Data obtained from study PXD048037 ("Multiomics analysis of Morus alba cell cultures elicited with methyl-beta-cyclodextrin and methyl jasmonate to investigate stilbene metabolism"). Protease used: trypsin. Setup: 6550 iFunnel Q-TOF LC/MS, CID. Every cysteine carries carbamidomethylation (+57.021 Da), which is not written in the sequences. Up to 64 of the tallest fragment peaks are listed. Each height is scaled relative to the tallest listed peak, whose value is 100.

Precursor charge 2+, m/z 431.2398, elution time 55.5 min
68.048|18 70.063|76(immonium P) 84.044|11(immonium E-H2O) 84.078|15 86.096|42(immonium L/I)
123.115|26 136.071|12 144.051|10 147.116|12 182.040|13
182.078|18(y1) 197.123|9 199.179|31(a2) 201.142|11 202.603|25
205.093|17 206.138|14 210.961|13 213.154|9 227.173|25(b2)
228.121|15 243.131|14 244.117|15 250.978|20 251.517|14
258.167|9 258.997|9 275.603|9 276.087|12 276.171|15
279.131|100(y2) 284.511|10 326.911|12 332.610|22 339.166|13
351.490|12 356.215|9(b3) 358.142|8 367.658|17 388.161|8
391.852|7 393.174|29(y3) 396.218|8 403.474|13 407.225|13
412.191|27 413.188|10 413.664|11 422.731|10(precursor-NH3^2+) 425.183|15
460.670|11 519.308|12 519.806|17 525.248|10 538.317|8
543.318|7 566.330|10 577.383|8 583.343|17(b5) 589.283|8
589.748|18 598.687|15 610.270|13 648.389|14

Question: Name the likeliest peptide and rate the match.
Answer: IIEINPY 90%

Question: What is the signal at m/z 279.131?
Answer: Ion: y2. m/z: 279.131. Corresponds to the last 2 residues (PY), charge 1+.

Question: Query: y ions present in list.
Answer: y1, y2 and y3.

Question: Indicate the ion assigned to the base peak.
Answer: m/z 279.131 is assigned as y2, that is, the last 2 residues (PY), charge 1+.